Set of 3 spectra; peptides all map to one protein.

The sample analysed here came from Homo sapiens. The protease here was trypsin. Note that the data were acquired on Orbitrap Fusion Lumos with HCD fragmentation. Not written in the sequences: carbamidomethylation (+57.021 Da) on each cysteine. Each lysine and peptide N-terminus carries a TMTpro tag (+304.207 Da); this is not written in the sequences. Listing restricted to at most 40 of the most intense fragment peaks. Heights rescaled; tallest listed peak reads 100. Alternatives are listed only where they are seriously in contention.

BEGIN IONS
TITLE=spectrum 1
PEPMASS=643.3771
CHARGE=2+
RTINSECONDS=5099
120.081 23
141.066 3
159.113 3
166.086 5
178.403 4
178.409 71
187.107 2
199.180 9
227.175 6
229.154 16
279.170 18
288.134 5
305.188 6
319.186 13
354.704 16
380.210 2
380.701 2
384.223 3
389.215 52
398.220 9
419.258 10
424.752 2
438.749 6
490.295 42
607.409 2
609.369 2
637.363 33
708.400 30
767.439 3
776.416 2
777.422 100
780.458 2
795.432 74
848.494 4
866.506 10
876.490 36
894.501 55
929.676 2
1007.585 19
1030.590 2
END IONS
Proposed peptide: NAFASVILF
Probability correct: 0.99
Next best: none found
Ion assignments: 777.42 b5-H2O, 795.43 b5, 894.50 b6, 490.30 b2, 876.49 b6-H2O, 637.36 b3, 708.40 b4, 120.08 immonium F, 1007.59 b7, 279.17 y2, 866.51 a6, 419.26 b1, 199.18 IL-CO internal, 227.18 IL internal, 166.09 y1, 159.11 SV-CO internal, 767.44 a5, 187.11 SV internal, 609.37 a3

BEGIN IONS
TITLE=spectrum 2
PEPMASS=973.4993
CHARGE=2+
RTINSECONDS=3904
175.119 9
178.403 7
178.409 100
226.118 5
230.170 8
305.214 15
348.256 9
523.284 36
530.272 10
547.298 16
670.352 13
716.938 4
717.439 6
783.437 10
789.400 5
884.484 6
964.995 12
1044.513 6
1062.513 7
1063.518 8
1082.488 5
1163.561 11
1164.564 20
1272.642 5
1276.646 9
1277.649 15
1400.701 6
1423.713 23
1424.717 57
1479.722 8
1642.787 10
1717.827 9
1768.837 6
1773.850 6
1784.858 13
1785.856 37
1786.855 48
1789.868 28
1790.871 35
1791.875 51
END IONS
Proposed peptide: W(diox)FLTCINQPQFR
Probability correct: 0.90
Next best: none found
Ion assignments: 523.28 b1, 1423.71 y11, 547.30 y4, 305.21 intact tag, 670.35 b2, 1163.56 y9, 783.44 b3, 530.27 y4-NH3, 1276.65 y10, 175.12 y1, 1063.52 y8 iso1, 1479.72 b9-NH3, 1062.51 y8, 884.48 b4, 1044.51 b5, 789.40 y6

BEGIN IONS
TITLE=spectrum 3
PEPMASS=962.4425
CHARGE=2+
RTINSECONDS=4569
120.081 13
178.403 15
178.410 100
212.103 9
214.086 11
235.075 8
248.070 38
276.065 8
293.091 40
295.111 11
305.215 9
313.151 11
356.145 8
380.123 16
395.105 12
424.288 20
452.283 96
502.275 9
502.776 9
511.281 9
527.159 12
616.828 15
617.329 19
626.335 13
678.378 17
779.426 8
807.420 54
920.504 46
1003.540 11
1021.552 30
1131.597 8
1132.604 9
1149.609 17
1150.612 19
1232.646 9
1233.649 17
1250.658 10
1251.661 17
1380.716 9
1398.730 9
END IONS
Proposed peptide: FPEELTQTFM(ox)SCN
Probability correct: 0.99
Next best: none found
Ion assignments: 452.28 b1, 807.42 b4, 920.50 b5, 293.09 y2, 248.07 SC internal, 1021.55 b6, 424.29 a1, 1150.61 b7 iso1, 1149.61 b7, 678.38 b3, 380.12 y3, 120.08 immonium F, 395.11 M(ox)SC internal, 527.16 y4, 1003.54 b6-H2O, 295.11 FM(ox) internal, 1250.66 b8, 1232.65 b8-H2O, 1132.60 b7-H2O iso1, 305.22 intact tag, 235.08 M(ox)S internal, 356.15 PEE internal, 1131.60 b7-H2O, 276.07 y2-NH3, 779.43 a4

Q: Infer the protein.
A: Elongation factor 1-gamma (EEF1G, P26641).

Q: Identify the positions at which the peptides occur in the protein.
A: WFLTCINQPQFR (190-201), FPEELTQTFMSCN (328-340), NAFASVILF (355-363).

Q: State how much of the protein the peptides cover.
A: Of 437 residues, they cover 34 (8%).